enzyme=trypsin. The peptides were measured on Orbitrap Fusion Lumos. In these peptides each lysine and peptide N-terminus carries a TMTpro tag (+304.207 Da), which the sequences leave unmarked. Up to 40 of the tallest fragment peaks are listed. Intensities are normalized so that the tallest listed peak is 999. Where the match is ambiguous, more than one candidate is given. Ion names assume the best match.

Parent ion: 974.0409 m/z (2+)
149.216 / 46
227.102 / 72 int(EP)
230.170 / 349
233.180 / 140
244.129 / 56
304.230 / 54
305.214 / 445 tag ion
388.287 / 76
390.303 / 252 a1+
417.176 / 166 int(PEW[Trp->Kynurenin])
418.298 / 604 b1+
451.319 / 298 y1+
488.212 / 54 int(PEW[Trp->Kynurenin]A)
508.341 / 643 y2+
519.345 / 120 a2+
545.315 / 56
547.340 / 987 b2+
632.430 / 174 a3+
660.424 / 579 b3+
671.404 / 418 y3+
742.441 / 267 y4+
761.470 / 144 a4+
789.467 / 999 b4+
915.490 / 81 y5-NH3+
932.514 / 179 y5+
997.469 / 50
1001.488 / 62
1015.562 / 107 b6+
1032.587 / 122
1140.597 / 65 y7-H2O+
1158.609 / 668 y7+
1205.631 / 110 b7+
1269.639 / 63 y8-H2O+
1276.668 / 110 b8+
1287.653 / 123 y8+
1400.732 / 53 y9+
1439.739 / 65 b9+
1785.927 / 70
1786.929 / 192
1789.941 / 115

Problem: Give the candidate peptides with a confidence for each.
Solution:
1) LEIEPEW[Trp->Kynurenin]AYGK: 0.90

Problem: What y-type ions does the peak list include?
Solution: y1, y2, y3, y4, y5, y7, y8 and y9.

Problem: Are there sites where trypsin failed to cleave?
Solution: There are none.

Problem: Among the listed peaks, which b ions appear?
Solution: b1, b2, b3, b4, b6, b7, b8 and b9.